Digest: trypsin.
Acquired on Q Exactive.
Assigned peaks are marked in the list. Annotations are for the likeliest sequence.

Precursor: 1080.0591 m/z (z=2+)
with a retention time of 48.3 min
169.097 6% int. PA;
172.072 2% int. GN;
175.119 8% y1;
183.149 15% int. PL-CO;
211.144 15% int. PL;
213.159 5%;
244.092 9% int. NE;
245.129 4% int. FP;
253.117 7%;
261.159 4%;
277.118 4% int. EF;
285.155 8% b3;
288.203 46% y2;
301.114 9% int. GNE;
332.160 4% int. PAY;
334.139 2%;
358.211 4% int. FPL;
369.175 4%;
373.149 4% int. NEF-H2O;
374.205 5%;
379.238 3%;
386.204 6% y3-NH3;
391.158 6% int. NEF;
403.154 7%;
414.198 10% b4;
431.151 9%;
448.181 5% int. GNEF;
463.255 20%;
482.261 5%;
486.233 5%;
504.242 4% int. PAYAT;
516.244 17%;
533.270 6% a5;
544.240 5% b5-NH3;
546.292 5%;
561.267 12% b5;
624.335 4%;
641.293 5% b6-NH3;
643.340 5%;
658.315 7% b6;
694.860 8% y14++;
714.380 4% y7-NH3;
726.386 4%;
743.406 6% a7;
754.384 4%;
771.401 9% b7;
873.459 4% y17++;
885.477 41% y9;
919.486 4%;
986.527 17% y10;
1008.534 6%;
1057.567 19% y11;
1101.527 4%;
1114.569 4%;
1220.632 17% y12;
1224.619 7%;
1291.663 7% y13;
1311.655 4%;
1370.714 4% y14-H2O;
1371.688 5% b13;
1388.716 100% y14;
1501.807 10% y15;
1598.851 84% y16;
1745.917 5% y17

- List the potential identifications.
  IGNEFPLPAYATPGSAGLDLR [99%]

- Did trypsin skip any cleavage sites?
  No site was missed.

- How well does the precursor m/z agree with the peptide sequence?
  From the calculated m/z, 1080.0602, an error of -1.0 ppm follows.

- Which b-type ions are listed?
  b3, b4, b5, b6, b7 and b13.

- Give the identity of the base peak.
  What appears at m/z 1388.716 is y14, namely the last 14 residues (PAYATPGSAGLDLR), charge 1+.